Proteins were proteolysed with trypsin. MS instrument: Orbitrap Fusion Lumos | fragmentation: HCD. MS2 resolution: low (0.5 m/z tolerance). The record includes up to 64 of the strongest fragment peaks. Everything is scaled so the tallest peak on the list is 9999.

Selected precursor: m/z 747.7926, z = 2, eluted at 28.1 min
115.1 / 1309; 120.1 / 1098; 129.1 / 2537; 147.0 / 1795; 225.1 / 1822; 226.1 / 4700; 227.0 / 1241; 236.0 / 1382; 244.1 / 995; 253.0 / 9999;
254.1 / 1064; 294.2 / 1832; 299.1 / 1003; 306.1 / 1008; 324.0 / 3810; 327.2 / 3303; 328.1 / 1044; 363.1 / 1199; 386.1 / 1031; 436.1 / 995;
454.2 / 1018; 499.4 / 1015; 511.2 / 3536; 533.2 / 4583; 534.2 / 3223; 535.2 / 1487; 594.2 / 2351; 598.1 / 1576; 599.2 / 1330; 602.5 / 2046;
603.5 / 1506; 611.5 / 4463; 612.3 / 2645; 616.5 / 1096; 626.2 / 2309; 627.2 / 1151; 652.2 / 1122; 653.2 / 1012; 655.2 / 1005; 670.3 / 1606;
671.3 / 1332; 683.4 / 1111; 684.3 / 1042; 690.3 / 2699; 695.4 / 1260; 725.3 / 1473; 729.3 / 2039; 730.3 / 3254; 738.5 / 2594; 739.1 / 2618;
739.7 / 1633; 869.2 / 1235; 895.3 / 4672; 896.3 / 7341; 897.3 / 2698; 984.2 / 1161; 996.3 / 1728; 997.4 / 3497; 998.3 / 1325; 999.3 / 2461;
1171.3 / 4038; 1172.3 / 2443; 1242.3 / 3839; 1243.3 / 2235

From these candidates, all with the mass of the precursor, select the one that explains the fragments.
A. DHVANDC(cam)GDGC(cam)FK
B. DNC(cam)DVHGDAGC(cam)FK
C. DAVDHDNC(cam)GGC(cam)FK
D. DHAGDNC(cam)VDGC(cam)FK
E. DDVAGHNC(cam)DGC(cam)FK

DHAGDNC(cam)VDGC(cam)FK, choice D. The b and y ion matches total 12 for A, 6 for B, 9 for C, 15 for D and 8 for E.

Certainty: 0.99
Peak labels: 120.1 [imm F]; 129.1 [y_1-18]; 147.0 [y_1]; 225.1 [a_2]; 253.0 [b_2]; 294.2 [y_2]; 306.1 [b_3-18]; 324.0 [b_3]; 363.1 [b_4-18]; 436.1 [y_3-18]; 454.2 [y_3]; 511.2 [y_4]; 626.2 [y_5]; 627.2 [y_5 isotope]; 690.3 [y_12^2+]; 725.3 [y_6]; 869.2 [b_8]; 984.2 [b_9]; 999.3 [y_8]; 1171.3 [y_10]; 1172.3 [y_10 isotope]; 1242.3 [y_11]; 1243.3 [y_11 isotope]